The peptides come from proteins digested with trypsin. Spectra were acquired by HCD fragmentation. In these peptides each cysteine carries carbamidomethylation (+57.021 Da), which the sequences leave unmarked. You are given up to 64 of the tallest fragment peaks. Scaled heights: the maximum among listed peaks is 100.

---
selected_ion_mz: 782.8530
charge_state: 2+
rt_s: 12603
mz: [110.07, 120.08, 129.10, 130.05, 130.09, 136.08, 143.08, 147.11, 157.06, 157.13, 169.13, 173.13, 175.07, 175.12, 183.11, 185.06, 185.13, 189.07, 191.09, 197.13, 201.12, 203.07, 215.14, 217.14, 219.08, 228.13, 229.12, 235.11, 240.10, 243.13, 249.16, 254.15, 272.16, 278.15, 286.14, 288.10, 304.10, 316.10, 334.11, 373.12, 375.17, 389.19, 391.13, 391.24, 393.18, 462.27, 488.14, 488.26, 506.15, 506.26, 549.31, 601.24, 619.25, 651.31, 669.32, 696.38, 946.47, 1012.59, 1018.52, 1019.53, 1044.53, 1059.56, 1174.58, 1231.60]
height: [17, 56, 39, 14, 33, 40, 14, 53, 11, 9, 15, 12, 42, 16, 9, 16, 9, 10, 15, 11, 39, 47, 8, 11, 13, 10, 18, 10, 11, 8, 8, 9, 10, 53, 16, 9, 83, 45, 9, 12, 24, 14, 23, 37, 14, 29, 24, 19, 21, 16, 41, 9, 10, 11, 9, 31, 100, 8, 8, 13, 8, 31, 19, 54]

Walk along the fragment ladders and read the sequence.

From precursor m/z 782.8530 and charge 2+, the neutral mass comes to 1563.691 Da.

From a start of water plus a proton (19.018), the y ions read from the C-terminal end:
y1 147.11: +128.09 = K
y2 278.15: +131.04 = M
y3 391.24: +113.09 = L/I
y4 462.27: +71.03 = A
y5 549.31: +87.04 = S
y6 696.38: +147.07 = F
y8 946.47: +250.09 = a gap (could be S + Y, in either order)
y9 1059.56: +113.09 = L/I
y10 1174.58: +115.02 = D
y11 1231.60: +57.02 = G
Beyond the last y ion, up to the whole peptide (MH+): 333.10 = a gap (could be M(+15.99) + W, in either order)

Take a proton (1.007) as the start and read the b series from the N-terminus:
b2 203.07: +202.06 = a gap (could be A + M, or D + S, in either order)
b3 334.11: +131.04 = M
b4 391.13: +57.02 = G
b5 506.15: +115.02 = D

Together the steps give {202.06}MGDL{250.09}FSALMK, with each open stretch written as its mass. Any L could be I.

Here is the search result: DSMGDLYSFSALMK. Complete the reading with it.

202.06: DS, 202.059 by calculation
250.09: YS, 250.095 by calculation
Calculated mass 1563.695 Da; observed 1563.691 Da.

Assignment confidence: secure
Identified fragments:
  946.47 y8
  304.10 internal MGD
  120.08 imm F
  1231.60 y11
  147.11 y1
  278.15 y2
  203.07 b2
  316.10 b3-H2O
  175.07 a2
  549.31 y5
  136.08 imm Y
  201.12 internal DL-CO
  129.10 y1-H2O
  391.24 y3
  130.09 y1-NH3
  1059.56 y9
  696.38 y6
  462.27 y4
  488.14 b5-H2O
  391.13 b4
  506.15 b5
  1174.58 y10
  229.12 internal DL
  286.14 internal GDL
  185.06 b2-H2O
  191.09 internal SM-CO
  393.18 internal SFSA
  219.08 internal SM
  373.12 b4-H2O
  189.07 internal MG
  272.16 internal SAL
  235.11 internal SF
  254.15 internal SAL-H2O
  334.11 b3
  157.13 internal AL-CO
  185.13 internal AL